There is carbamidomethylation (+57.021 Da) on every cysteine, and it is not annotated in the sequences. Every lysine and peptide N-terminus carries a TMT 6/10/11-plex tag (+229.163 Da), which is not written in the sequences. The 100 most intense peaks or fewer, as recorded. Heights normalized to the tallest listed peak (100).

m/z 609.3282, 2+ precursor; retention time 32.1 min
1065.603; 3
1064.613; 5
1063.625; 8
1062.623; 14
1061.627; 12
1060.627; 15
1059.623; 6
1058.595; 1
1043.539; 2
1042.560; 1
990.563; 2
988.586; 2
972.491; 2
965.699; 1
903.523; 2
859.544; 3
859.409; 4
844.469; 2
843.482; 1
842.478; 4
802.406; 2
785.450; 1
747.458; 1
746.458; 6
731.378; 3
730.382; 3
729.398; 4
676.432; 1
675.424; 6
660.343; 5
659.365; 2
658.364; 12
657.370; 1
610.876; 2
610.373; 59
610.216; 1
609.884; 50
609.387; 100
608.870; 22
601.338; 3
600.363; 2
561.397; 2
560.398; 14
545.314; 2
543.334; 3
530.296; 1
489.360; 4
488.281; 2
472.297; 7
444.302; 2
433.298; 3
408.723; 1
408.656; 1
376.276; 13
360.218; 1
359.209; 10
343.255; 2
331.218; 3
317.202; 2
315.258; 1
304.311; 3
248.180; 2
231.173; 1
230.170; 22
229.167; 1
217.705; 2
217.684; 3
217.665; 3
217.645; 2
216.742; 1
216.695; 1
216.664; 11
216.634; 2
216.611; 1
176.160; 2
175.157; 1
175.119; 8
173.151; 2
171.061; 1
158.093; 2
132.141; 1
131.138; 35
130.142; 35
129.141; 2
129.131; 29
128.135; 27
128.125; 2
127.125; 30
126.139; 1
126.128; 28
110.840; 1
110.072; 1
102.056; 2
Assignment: WNAEELAR (fairly confident)
Chemical formula: C51[13C]4H85N14[15N]O16
Monoisotopic mass: 1216.6403 Da
Precursor error: +1.2 ppm
Intensity explained: 34%
Residues the ladder does not order: none
Peak annotations: immonium E at 102.056 | reporter ion at 126.128 | reporter ion at 127.125 | reporter ion at 128.125 | reporter ion at 128.135 | reporter ion at 129.131 | reporter ion at 129.141 | reporter ion at 130.142 | reporter ion at 131.138 | reporter ion iso1 at 132.141 | y1-NH3+ at 158.093 | y1+ at 175.119 | whole tag at 230.170 | whole tag iso1 at 231.173 | y4+ at 488.281 | b2+ at 530.296 | b3+ at 601.338 | b4+ at 730.382 | y7+ at 802.406 | b5+ at 859.409 | b6+ at 972.491 | b7+ at 1043.539

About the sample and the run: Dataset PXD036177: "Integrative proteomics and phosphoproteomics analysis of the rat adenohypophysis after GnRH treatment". Derived from Rattus norvegicus. The sample: material: adenohypophysis; multiplexed conditions: negative control and GnRH (gonadorelin) treated. Peptides were generated by digestion with trypsin. Fragmentation: HCD; instrument: Q Exactive HF.